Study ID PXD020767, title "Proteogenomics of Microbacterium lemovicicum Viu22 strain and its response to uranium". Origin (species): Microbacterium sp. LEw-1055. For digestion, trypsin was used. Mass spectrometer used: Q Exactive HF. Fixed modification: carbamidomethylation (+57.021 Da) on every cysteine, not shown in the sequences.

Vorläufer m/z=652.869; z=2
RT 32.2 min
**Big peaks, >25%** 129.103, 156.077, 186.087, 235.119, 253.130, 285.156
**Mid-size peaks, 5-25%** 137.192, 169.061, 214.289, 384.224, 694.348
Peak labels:
y1 +H	156.077
y2 +P	253.130
y7	694.348
b2 +GQ	186.087
b3 +V	285.156
b4 +V	384.224
y2-H2O	235.119
b2-NH3	169.061
Proposed sequence: GQVVVKPGSVTPH
How sure: confident
Explained intensity: 84%
Bonds covered: 6 of 12
Observed mass: 1303.723 Da